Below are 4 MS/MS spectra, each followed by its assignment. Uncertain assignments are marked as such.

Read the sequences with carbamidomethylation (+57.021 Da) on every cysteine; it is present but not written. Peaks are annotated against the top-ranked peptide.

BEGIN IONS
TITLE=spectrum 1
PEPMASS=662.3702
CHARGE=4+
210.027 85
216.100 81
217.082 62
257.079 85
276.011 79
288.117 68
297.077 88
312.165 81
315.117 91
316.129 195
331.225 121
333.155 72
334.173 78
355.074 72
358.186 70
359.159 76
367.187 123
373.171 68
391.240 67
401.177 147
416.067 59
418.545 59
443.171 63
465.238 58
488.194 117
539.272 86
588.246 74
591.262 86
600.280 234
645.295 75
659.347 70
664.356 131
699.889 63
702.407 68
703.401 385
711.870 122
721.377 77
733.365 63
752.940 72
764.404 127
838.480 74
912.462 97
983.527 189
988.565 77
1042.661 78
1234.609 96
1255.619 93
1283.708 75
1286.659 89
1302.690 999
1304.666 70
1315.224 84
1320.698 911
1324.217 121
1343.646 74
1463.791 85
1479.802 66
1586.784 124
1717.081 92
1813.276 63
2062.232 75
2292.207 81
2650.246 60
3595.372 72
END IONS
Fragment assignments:
1586.784,b_14-18
367.187,b_6^2+
912.462,b_8-17
216.100,b_2
1042.661,y_9
721.377,b_13^2+
752.940,y_13^2+
358.186,b_6-18^2+
733.365,b_6
465.238,b_8^2+
Likeliest peptide: QSTRPYPVNVEAVYYAPLKLPIK [weak, 55%]

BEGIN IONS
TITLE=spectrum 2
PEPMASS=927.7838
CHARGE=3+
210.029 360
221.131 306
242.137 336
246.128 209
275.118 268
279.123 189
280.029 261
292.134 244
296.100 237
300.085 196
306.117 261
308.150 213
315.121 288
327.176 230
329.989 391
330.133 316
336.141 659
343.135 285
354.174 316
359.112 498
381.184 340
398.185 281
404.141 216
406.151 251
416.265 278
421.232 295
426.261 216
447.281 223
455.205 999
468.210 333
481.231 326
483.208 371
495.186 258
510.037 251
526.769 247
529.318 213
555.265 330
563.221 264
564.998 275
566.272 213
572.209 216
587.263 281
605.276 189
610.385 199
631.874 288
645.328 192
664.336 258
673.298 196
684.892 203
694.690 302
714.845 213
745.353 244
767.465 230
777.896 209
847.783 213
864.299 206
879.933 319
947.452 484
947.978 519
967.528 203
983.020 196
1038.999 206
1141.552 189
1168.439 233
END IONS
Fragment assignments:
336.141,b_3
947.452,y_16^2+
483.208,b_4
Likeliest peptide: MFGFQYLPLDELDYIIHSSYNSK as its M+1 isotope [very weak, 30%]

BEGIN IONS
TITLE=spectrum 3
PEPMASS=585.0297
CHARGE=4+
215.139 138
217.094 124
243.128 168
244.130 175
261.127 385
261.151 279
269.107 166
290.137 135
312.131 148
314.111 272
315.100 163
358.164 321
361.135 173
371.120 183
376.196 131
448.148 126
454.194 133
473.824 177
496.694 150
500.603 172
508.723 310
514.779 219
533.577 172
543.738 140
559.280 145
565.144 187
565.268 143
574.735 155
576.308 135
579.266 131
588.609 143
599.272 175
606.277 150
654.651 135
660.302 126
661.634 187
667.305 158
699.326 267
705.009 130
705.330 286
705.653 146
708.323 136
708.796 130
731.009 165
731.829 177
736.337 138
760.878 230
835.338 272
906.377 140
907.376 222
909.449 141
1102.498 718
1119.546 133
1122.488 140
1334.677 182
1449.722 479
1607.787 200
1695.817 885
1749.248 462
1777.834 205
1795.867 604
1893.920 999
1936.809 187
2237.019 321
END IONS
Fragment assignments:
1795.867,y_17
1449.722,y_13
358.164,b_3
760.878,y_14^2+
1777.834,y_17-18
1607.787,y_15
1334.677,y_12
731.009,b_21^3+
215.139,a_2
290.137,y_5^2+
1119.546,y_10
579.266,y_5
Likeliest peptide: IEDSPTSSADSKPKESVSSEEK [moderate, 70%]

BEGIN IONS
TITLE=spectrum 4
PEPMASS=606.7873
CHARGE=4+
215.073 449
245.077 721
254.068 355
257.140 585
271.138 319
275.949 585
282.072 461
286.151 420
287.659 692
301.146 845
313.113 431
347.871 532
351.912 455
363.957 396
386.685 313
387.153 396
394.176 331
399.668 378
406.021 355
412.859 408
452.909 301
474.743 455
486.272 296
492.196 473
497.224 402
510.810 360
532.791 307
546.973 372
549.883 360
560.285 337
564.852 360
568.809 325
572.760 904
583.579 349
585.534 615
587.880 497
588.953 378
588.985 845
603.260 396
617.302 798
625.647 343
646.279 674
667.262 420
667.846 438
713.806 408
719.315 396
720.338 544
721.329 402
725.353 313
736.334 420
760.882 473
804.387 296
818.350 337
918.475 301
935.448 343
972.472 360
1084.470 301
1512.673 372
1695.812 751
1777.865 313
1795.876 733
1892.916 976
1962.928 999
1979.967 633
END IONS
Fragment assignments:
1962.928,y_19-17
1892.916,y_18
1795.876,y_17
1979.967,y_19
760.882,y_14^2+
667.846,y_12^2+
560.285,y_10^2+
725.353,y_13^2+
1777.865,y_17-18
804.387,y_15^2+
Likeliest peptide: SIEDSPTSSADSKPKESVSSEEK [strong, 90%]

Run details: Taxon: Saccharomyces cerevisiae. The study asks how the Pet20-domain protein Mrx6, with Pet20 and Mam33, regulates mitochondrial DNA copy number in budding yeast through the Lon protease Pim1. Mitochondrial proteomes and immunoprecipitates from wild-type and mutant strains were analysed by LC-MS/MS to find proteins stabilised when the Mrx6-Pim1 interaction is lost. Enzymatic digestion was performed using trypsin. The instrument used was impact II. Fragment m/z values are singly charged equivalents where a charge could be assigned, and as recorded otherwise.